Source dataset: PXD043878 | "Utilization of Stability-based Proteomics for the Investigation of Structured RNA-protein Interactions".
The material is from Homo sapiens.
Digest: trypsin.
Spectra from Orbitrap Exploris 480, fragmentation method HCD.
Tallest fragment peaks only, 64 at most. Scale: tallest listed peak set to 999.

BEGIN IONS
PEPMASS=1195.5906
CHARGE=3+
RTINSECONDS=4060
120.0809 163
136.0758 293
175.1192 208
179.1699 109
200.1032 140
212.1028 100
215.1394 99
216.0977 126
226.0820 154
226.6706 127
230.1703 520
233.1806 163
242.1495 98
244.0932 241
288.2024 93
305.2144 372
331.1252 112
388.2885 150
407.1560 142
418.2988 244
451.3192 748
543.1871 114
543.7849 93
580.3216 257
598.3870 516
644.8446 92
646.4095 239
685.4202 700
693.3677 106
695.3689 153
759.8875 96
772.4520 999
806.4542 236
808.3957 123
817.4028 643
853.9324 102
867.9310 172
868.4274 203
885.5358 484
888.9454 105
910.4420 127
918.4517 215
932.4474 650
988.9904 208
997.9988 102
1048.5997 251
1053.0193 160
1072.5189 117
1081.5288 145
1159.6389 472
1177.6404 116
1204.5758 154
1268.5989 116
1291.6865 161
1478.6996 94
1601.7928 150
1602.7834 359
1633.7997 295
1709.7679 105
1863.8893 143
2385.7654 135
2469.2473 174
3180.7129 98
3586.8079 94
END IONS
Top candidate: (+304.21)-LLDRNQDETEDTELQGMNEYLSSFK(+304.21) with an M+1 precursor
Match probability: 90%
Next best: -
Bond coverage: 20 of 24
Peaks accounted for: 451.3192 y1 | 598.3870 y2 | 685.4202 y3 | 772.4520 y4 | 885.5358 y5 | 1048.5997 y6 | 1177.6404 y7 | 1291.6865 y8 | 418.2988 b1 | 646.4095 b3 | 1159.6389 b7 | 580.3216 b7^2 | 644.8446 b8^2 | 695.3689 b9^2 | 759.8875 b10^2 | 1633.7997 b11 | 817.4028 b11^2 | 867.9310 b12^2 | 1863.8893 b13 | 932.4474 b13^2 | 988.9904 b14^2 | 1053.0193 b15^2 | 1081.5288 b16^2 | 1268.5989 b19^2 | 808.3957 b11-H2O^2 | 1072.5189 b16-H2O^2 | 216.0977 QD-CO internal | 242.1495 LQ internal | 244.0932 QD internal | 407.1560 NEY internal | 120.0809 imm F | 136.0758 imm Y | 305.2144 intact tag | 868.4274 b12^2 iso1